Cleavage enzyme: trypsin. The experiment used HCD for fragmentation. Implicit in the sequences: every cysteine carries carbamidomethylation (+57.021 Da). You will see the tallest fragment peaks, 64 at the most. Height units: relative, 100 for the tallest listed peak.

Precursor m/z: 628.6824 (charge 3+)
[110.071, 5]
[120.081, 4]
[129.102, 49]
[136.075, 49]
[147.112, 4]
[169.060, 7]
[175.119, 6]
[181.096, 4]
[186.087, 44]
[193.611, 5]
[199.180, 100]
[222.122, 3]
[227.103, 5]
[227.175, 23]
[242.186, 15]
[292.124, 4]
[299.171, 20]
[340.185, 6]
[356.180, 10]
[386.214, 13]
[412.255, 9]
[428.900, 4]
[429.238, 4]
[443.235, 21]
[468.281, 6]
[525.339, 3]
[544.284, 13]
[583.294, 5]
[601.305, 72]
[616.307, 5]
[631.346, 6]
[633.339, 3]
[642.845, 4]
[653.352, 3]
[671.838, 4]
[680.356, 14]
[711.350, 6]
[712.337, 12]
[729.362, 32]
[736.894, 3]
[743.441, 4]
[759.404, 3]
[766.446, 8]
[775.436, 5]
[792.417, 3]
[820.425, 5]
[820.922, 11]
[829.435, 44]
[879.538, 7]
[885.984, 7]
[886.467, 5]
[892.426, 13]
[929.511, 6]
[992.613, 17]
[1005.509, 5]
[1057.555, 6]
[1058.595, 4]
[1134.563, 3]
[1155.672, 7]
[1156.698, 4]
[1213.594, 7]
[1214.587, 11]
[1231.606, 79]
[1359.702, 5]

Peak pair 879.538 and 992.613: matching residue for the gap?
Observed difference: 113.075. Matching residue: leucine or isoleucine (L/I). Residue mass: 113.084.

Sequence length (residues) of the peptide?
It has 18 residues.

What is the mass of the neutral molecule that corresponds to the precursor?
In daltons, 1883.025, from (m/z − 1.00728) × 3.

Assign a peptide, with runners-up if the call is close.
{"LIGQIKPELYQGTGPGGR": "very high, 99%"}

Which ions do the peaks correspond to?
y1: 175.119
y4: 386.214
y4++: 193.611
y5: 443.235
y5++: 222.122
y6: 544.284
y7: 601.305
y8: 729.362
y9: 892.426
y10: 1005.509
y11: 1134.563
y12: 1231.606
y12++: 616.307
y13: 1359.702
y13++: 680.356
y14++: 736.894
y16++: 829.435
y17++: 885.984
b2: 227.175
b4: 412.255
b5: 525.339
b8: 879.538
b9: 992.613
b10: 1155.672
y7-H2O: 583.294
y8-H2O: 711.350
y8-NH3: 712.337
y8-H2O++: 356.180
y12-H2O: 1213.594
y12-NH3: 1214.587
y13-NH3++: 671.838
y15-NH3++: 792.417
y16-H2O++: 820.425
y16-NH3++: 820.922
a2: 199.180
int. GQ: 186.087
int. PE: 227.103
int. IK: 242.186
int. IGQ: 299.171
int. PEL: 340.185
int. IKPE: 468.281
imm(Y): 136.075

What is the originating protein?
Synaptotagmin-3 (SYT3, Q9BQG1, Homo sapiens), residues 266 to 283 (not unique: other genes encoding it, 1).

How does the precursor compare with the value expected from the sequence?
Compared with the calculated m/z (628.6828), the error amounts to -0.6 ppm.

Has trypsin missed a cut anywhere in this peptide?
The peptide contains none.

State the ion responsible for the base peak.
Peak at m/z 199.180, assigned a2: the first 2 residues (LI), charge 1+, minus CO.